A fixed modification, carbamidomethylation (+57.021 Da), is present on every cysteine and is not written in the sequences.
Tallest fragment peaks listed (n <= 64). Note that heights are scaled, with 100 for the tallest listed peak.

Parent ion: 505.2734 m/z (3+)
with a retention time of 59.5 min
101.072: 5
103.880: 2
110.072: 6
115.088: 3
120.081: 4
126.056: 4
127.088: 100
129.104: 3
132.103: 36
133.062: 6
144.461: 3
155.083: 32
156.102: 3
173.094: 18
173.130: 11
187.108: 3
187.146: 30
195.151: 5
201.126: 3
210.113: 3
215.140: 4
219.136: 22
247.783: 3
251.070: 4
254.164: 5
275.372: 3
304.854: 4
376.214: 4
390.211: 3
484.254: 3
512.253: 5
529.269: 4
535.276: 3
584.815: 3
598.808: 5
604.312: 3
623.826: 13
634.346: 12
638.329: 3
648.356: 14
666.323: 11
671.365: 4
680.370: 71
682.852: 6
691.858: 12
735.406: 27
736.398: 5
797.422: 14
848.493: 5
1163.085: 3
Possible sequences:
1. GPPREELSSRSVSL [secure, 99%]
PTMs: none
Elemental formula: C63H108N20O23
Calculated monoisotopic mass: 1512.7896 Da
Mass error: +5.8 ppm
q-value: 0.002
Cleavage: one end was not made by the enzyme
Order not shown by the fragments: G1-P2, P3-E6, S8-S11
Peak assignments: 127.088 a2, 132.103 y1, 155.083 b2, 187.108 int SV, 201.126 y2-H2O, 219.136 y2, 254.164 int PR, 390.211 b7^2, 512.253 int PREE, 598.808 b11^2, 638.329 a6, 666.323 b6, 671.365 y12-H2O^2, 680.370 y12^2, 682.852 b13-H2O^2, 691.858 b13^2, 735.406 y7, 848.493 y8

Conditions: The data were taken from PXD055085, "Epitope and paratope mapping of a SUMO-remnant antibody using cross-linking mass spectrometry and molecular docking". The biological material was derived from Oryctolagus sp. 'Rabbit_OD'. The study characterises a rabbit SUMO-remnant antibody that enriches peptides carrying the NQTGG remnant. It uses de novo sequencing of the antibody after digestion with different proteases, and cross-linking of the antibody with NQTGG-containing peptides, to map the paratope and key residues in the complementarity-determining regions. Sample conditions: material: purified SUMO-remnant antibody; treatment: cross-linked with NQTGG peptide (DSS). The protease here was chymotrypsin.